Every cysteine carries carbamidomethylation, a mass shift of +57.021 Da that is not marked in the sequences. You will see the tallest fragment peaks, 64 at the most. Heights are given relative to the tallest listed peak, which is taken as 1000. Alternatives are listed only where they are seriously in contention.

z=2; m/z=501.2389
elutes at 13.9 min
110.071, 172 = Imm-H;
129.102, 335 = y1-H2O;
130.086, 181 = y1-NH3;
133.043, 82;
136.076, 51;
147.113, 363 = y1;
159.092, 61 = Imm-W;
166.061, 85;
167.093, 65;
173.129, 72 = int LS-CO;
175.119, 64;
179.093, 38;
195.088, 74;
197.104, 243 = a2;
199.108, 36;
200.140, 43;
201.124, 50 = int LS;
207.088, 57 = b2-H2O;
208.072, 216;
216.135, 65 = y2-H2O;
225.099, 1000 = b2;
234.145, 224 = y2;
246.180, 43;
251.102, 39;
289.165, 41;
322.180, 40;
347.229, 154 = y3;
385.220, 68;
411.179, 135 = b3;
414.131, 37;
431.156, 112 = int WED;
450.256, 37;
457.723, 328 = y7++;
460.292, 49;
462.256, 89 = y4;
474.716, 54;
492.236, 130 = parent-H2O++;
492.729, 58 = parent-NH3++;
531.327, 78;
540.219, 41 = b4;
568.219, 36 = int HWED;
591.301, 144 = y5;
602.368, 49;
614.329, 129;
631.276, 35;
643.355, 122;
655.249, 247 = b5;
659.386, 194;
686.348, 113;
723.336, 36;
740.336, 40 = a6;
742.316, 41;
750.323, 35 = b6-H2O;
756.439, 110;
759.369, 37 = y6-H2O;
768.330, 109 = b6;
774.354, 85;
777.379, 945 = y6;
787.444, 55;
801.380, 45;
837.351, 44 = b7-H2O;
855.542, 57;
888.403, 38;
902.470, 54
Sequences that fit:
* SHWEDLSK	0.99
Calculated mass: 1000.4614 Da | Error: +1.8 ppm | Share of listed intensity explained: 70% | Residues whose order the peaks leave open: none

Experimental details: The sample derives from Mus musculus. Digestion: trypsin. Spectra were acquired by HCD fragmentation; the instrument was Orbitrap Exploris 480.